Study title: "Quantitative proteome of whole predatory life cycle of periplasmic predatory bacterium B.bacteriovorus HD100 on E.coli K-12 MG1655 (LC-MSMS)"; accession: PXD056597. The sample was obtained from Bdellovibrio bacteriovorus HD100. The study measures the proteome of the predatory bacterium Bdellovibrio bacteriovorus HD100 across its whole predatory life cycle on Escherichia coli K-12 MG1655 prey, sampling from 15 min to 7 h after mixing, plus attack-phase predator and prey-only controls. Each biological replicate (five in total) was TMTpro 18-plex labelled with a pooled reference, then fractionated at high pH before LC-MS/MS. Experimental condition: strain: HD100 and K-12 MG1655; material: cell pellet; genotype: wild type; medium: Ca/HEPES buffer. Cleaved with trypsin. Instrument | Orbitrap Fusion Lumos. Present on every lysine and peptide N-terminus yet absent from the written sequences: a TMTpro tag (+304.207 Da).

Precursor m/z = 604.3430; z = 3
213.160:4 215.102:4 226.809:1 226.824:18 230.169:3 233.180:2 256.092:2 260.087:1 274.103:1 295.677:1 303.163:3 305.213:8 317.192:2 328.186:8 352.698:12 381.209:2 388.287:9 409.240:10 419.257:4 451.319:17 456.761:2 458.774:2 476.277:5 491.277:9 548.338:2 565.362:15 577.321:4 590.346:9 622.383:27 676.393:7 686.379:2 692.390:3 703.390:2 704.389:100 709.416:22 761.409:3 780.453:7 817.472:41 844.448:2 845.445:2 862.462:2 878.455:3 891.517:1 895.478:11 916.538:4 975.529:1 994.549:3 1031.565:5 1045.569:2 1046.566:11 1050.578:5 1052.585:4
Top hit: NGEVLVDASGNK [very high, 99%]
Mass error: -0.6 ppm; Matched intensity: 72%; Bonds covered: 10 of 11; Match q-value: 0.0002; Protein match: PA14 domain-containing protein (Bd3184, Q6MIH4); Location: 131-142; Measured neutral mass: 1810.007 Da; Residues the ladder does not order: E3-V4
Peak labels: y1 451.319, y2 565.362, y3 622.383, y4 709.416, y5 780.453, y6 895.478, y7 994.549, b1 419.257, b2 476.277, b4 704.389, b5 817.472, b6 916.538, b7 1031.565, y2-NH3 548.338, y4-NH3 692.390, y6-NH3 878.455, b4-H2O 686.379, a3 577.321, a4 676.393, internal-VL 213.160, internal-VD 215.102, internal-DAS-H2O 256.092, internal-DAS 274.103, internal-LVD 328.186, tag ion 305.213